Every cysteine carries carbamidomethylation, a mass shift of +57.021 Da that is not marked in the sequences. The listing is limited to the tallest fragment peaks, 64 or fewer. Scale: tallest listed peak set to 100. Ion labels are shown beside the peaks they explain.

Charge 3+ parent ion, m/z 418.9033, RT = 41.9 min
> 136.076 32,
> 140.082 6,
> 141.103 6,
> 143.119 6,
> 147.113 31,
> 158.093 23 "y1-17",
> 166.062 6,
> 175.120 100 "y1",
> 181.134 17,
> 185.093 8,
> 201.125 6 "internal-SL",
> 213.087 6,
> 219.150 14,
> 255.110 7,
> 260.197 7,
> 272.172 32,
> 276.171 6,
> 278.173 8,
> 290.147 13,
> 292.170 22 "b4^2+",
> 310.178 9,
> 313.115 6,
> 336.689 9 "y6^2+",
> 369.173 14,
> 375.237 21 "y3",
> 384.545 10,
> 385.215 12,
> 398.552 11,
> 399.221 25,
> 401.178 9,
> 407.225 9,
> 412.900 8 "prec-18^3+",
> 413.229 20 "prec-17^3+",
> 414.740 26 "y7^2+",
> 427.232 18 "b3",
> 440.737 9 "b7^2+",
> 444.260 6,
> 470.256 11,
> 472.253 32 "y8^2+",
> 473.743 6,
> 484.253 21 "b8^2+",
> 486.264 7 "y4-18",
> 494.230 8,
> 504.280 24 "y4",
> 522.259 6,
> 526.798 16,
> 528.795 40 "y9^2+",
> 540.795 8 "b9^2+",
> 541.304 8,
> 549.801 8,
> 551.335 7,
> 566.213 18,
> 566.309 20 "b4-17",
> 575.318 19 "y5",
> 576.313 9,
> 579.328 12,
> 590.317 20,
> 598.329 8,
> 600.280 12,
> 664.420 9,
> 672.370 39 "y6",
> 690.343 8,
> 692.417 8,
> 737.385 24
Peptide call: (+42.01)-RLDRPAESLR
Confidence: high, 90%
Precursor error: +3.2 ppm
Explained intensity: 48%
Residues whose order the peaks leave open: none

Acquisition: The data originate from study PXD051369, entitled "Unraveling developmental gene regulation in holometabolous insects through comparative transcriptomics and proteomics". The analysed material came from Bombyx mori. Sample details: material: whole animal; time: pupa, day 3 post-pupation; stage: pupa. Protein cleavage by trypsin. Which instrument and fragmentation? Orbitrap Exploris 480 and HCD.